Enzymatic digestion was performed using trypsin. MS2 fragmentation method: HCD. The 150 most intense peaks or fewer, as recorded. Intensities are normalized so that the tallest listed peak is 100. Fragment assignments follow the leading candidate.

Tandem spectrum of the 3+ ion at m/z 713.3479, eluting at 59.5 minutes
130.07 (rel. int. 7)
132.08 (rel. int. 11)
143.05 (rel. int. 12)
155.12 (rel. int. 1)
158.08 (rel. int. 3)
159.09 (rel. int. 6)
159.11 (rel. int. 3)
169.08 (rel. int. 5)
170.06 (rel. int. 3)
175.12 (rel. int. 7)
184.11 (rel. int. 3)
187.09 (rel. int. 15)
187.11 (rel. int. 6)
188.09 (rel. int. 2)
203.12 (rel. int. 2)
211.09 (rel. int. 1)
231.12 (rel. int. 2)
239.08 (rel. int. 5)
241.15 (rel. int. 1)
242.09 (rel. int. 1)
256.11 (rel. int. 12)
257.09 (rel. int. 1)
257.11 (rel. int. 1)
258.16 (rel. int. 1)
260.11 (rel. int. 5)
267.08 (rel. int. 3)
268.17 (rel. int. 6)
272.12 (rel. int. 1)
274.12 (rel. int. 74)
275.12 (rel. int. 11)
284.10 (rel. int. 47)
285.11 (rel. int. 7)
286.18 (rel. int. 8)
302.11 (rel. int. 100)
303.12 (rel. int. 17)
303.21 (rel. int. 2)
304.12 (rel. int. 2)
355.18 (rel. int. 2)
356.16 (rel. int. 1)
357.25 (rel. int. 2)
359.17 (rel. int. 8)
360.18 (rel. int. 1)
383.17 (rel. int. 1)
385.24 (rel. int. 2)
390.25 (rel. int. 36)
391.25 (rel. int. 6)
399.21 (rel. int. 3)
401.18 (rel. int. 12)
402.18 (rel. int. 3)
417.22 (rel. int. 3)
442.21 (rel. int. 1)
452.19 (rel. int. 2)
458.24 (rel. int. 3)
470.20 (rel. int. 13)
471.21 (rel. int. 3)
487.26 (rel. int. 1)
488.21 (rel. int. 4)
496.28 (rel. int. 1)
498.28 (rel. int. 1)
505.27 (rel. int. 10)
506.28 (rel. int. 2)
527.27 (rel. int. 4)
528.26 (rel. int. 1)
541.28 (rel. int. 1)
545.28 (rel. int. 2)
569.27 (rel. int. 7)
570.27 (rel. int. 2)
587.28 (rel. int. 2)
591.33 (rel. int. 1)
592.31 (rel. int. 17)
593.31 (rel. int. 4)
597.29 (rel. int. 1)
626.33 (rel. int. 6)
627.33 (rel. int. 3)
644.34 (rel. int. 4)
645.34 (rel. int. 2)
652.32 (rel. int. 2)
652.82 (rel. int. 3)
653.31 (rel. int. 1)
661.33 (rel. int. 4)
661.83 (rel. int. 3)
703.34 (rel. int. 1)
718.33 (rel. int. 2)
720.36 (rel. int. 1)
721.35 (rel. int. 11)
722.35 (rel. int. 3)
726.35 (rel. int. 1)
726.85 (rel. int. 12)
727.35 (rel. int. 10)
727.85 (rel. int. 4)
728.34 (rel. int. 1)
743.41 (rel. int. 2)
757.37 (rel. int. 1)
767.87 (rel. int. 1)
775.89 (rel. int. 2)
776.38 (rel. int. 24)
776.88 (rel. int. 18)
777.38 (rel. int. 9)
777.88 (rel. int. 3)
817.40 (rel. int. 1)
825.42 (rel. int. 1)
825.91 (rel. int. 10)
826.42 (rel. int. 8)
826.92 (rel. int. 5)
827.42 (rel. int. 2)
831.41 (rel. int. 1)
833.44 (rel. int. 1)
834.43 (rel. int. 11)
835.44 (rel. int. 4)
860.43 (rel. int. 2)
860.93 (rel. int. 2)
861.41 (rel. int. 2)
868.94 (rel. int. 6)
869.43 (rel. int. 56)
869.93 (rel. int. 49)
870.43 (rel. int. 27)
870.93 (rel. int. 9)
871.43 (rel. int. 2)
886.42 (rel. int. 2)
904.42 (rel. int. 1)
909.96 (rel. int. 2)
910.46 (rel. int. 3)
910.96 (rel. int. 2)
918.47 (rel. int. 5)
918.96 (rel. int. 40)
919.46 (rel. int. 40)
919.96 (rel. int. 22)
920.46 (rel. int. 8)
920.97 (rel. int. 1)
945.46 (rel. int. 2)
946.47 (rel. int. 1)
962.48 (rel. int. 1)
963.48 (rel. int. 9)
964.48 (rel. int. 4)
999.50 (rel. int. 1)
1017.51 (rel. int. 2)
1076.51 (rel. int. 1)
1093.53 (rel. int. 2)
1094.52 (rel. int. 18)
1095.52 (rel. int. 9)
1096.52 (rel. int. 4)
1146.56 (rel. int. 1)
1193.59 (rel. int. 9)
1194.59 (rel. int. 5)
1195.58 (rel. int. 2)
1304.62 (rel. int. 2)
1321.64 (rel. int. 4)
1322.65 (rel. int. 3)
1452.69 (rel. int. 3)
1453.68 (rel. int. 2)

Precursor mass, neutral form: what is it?
In daltons, 2137.022, from (m/z − 1.00728) × 3.

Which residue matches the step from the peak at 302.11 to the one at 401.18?
Observed 99.07, residue mass 99.07, matched to valine (V).

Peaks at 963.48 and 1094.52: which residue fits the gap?
The distance between the peaks is 131.04, which fits the residue mass of methionine (M), 131.04.

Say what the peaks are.
175.12 y1, 303.21 y2, 390.25 y3, 505.27 y4, 592.31 y5, 721.35 y6, 834.43 y7, 963.48 y8, 1094.52 y9, 1193.59 y10, 597.29 y10²⁺, 1321.64 y11, 661.33 y11²⁺, 1452.69 y12, 726.85 y12²⁺, 776.38 y13²⁺, 825.91 y14²⁺, 869.43 y15²⁺, 918.96 y16²⁺, 302.11 b2, 401.18 b3, 488.21 b4, 587.28 b5, 487.26 y4-H2O, 703.34 y6-H2O, 1076.51 y9-H2O, 652.32 y11-H2O²⁺, 652.82 y11-NH3²⁺, 718.33 y12-NH3²⁺, 767.87 y13-NH3²⁺, 860.43 y15-H2O²⁺, 909.96 y16-H2O²⁺, 284.10 b2-H2O, 383.17 b3-H2O, 470.20 b4-H2O, 569.27 b5-H2O, 274.12 a2, 159.11 internal-VS-CO, 187.11 internal-VS, 203.12 internal-VM-CO, 231.12 internal-VM, 260.11 internal-MQ, 268.17 internal-VSV-H2O, 286.18 internal-VSV, 359.17 internal-VMQ, 385.24 internal-VSVV, 417.22 internal-SVVM, 458.24 internal-VVMQ, 159.09 imm. W, 275.12 a2 13C, 285.11 b2-H2O 13C, 303.12 b2 13C, 304.12 b2 13C2, 360.18 internal-VMQ 13C, 391.25 y3 13C, 402.18 b3 13C, 471.21 b4-H2O 13C, 506.28 y4 13C, 570.27 b5-H2O 13C, 593.31 y5 13C, 653.31 y11-NH3²⁺ 13C, 661.83 y11²⁺ 13C, 722.35 y6 13C, 727.35 y12²⁺ 13C, 727.85 y12²⁺ 13C2, 728.34 y12²⁺ 13C3, 776.88 y13²⁺ 13C, 777.38 y13²⁺ 13C2, 777.88 y13²⁺ 13C3, 826.42 y14²⁺ 13C, 826.92 y14²⁺ 13C2, 827.42 y14²⁺ 13C3, 835.44 y7 13C, 860.93 y15-H2O²⁺ 13C, 869.93 y15²⁺ 13C, 870.43 y15²⁺ 13C2, 870.93 y15²⁺ 13C3, 910.46 y16-H2O²⁺ 13C, 910.96 y16-H2O²⁺ 13C2, 919.46 y16²⁺ 13C, 919.96 y16²⁺ 13C2, 920.46 y16²⁺ 13C3, 964.48 y8 13C, 1095.52 y9 13C, 1096.52 y9 13C2, 1194.59 y10 13C, 1195.58 y10 13C2, 1322.65 y11 13C, 1453.68 y12 13C

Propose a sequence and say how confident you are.
DWVSVVMQVMELESN(+0.98)SKR, probability 99%

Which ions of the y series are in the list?
y1, y2, y3, y4, y5, y6, y7, y8, y9, y10, y11, y12, y13, y14, y15 and y16.